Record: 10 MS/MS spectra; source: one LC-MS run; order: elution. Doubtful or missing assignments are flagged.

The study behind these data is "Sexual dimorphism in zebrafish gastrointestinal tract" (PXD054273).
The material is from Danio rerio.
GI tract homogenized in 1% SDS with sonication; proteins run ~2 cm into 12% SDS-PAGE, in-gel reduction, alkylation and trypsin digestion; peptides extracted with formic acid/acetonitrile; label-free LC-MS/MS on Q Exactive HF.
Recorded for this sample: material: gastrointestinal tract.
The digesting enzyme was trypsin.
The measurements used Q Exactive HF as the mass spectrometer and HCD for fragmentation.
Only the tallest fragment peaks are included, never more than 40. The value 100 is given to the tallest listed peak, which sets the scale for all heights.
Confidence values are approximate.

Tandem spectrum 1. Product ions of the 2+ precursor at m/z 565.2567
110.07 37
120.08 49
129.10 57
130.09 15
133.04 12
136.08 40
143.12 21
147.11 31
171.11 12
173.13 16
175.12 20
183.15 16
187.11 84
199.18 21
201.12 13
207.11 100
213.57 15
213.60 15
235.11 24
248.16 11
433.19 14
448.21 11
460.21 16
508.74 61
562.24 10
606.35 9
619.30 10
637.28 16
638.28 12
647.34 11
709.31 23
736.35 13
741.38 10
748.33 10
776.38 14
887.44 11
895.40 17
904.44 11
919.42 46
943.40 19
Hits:
1) SFFESHHAPA	low
Assignments: Imm-H at 110.07, Imm-F at 120.08, y2 at 187.11, a2 at 207.11, b2 at 235.11, internal SHHA at 433.19, y8^2 at 448.21, y6 at 619.30, y7 at 748.33, y8 at 895.40, b8 at 943.40

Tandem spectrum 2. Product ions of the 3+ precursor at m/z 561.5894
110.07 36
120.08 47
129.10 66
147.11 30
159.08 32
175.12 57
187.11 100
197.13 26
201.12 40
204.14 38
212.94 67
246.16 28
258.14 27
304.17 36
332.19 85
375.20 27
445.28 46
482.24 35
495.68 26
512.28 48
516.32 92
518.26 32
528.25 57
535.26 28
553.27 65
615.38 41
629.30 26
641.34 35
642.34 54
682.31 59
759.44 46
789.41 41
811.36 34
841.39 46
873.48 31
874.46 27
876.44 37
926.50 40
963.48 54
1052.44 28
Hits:
1) QQLN[Deamidated]GWNPDETSHR	low
2) KDTNSESEETTGQQK as its M+1 isotope	very low
Assignments for the leading candidate: Imm-H at 110.07, y1 at 175.12, y4-H2O at 482.24, y5 at 629.30, y7 at 841.39

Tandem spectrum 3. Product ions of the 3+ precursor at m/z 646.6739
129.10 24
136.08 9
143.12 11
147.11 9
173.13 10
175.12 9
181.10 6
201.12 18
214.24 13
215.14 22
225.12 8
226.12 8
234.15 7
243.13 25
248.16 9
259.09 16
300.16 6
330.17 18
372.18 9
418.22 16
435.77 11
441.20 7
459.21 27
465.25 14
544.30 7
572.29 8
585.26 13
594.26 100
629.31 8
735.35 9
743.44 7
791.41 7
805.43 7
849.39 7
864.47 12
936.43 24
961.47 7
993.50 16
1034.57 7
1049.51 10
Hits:
1) DKLASEPYGITTAHHLGK	high
Modifications: none; Protein's organism: Danio rerio; Residues whose order the peaks leave open: D1-L3, A4-Y8, T11-G17
Assignments: y1-H2O at 129.10, Imm-Y at 136.08, y1 at 147.11, b2-H2O at 226.12, y15^2 at 791.41, y8 at 864.47, b9 at 961.47, y10 at 1034.57

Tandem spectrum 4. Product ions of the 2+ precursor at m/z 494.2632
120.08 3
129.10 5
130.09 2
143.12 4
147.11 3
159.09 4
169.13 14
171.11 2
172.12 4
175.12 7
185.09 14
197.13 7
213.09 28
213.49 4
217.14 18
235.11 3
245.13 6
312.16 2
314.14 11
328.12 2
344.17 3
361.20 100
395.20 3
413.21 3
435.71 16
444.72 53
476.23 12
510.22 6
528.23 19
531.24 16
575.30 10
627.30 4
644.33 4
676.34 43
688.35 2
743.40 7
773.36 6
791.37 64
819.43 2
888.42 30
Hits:
1) MIVLPDDGK	high
Modifications: none; Protein's organism: Danio rerio; Residues whose order the peaks leave open: M1-I2, P5-G8
Assignments: y1-H2O at 129.10, y1-NH3 at 130.09, y1 at 147.11, a2 at 217.14, b2 at 245.13, y5 at 531.24, y6-NH3 at 627.30, y6 at 644.33, y7 at 743.40

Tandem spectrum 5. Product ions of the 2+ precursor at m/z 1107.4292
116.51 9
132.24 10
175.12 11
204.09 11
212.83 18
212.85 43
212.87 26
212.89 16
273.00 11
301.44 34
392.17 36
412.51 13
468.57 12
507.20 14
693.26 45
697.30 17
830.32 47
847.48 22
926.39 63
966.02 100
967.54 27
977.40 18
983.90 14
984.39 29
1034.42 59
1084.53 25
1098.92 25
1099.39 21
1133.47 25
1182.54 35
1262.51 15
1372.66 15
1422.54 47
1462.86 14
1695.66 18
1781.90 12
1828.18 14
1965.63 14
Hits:
1) C[Carbamidomethyl]SN[Deamidated]GVC[Carbamidomethyl]IC[Carbamidomethyl]EVGFHGEDC[Carbamidomethyl]GR	high
Modifications: carbamidomethylation on C1, deamidation on N3, carbamidomethylation on C6, carbamidomethylation on C8 and carbamidomethylation on C17; Protein's organism: Danio rerio; Residues whose order the peaks leave open: C1-S2, G4-V5, C6-I7, G14-E15, C17-G18
Assignments: y1 at 175.12, y3 at 392.17, y4 at 507.20, y6 at 693.26, y7 at 830.32, y16^2 at 926.39, y8 at 977.40, y17^2 at 983.90, y17^2 isotope at 984.39, y9 at 1034.42, prec-NH3^2 at 1098.92, y10 at 1133.47, y11 at 1262.51, y12 at 1422.54, y14 at 1695.66

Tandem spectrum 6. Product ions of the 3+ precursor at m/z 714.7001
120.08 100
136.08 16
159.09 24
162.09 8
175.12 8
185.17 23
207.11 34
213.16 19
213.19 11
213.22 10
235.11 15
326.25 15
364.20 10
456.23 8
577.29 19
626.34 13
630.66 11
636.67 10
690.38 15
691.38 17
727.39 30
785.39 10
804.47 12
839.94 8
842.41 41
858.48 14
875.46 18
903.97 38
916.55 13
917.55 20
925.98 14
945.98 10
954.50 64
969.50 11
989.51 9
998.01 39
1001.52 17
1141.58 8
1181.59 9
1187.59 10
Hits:
1) FSTGANRPGIWIDTGIH[Carbamidomethyl]SR	very low
2) FSTGANRPGIWIDTGLH[Carbamidomethyl]SR	very low
Assignments for the leading candidate: Imm-F at 120.08, Imm-W at 159.09, y1 at 175.12, a2 at 207.11, b2 at 235.11, y6^2 at 364.20, y3 at 456.23, y5 at 626.34, y17^3 at 636.67, y6 at 727.39, y14^2 at 839.94, y7 at 842.41, y15^2 at 875.46, y16^2 at 903.97, y17-NH3^2 at 945.98, y17^2 at 954.50, y18-NH3^2 at 989.51, y18^2 at 998.01, b10 at 1001.52, y9 at 1141.58, b11 at 1187.59

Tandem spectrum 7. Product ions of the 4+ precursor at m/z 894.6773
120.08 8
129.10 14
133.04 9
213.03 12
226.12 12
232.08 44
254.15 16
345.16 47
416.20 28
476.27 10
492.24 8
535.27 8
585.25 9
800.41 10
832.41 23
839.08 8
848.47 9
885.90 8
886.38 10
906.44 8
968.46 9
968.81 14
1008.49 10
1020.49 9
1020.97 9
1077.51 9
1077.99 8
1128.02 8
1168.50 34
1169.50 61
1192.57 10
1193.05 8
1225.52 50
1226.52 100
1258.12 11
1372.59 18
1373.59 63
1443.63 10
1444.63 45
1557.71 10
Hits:
1) INTHVSPVC[Carbamidomethyl]LAETNDNFPGGMK[Carbamidomethyl]C[Carbamidomethyl]VTSGWGLTR	very low
2) INTHVSPVC[Carbamidomethyl]LAETNDNFPGGM[Carbamidomethyl]KC[Carbamidomethyl]VTSGWGLTR	very low
Assignments for the leading candidate: Imm-F at 120.08, Imm-C(cam) at 133.04, y15^2 at 832.41, b8 at 848.47, y18^2 at 1020.49, y19^2 at 1077.51, b21^2 at 1128.02, y21^2 at 1192.57

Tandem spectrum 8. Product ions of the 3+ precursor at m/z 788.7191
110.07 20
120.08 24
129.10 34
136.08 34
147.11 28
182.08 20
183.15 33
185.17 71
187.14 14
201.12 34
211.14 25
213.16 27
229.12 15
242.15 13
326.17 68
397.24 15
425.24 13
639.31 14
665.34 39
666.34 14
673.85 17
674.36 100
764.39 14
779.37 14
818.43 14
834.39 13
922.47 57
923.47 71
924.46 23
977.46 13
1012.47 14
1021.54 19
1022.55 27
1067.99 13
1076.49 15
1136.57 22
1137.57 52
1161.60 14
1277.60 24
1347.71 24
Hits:
1) VLQSDVQYC[Carbamidomethyl]VLNHHGFITAY	low
Assignments: Imm-H at 110.07, Imm-F at 120.08, Imm-Y at 136.08, y1 at 182.08, a2 at 185.17, b2 at 213.16, y17^2 at 1012.47, y18-NH3^2 at 1067.99, y18^2 at 1076.49

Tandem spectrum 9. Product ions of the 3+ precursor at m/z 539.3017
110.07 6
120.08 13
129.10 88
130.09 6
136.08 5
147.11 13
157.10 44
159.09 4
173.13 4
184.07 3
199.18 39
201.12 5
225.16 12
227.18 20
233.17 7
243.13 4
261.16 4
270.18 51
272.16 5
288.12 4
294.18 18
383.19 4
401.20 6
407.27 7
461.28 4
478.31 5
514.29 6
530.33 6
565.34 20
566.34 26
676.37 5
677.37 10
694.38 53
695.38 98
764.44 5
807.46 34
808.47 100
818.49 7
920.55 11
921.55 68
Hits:
1) GSGLTVLSHPLMYIK	low
Assignments: Imm-H at 110.07, y1-H2O at 129.10, y1-NH3 at 130.09, Imm-Y at 136.08, y1 at 147.11, b3-H2O at 184.07, y6 at 764.44

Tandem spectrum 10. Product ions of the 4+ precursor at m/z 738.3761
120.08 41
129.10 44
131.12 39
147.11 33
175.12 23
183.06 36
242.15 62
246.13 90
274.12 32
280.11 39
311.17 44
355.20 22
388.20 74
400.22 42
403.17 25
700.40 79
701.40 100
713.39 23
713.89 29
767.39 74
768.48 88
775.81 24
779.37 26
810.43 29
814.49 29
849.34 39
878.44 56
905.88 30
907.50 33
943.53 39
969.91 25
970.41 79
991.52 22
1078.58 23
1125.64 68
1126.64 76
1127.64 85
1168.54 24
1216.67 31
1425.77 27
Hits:
1) N[Deamidated]GKVPVNDEEQTNVPHIYAIGDILEGK	low
Assignments: y1-H2O at 129.10, y1 at 147.11, b4 at 400.22, y13^2 at 713.39, y13^2 isotope at 713.89, y10 at 1078.58, y13 at 1425.77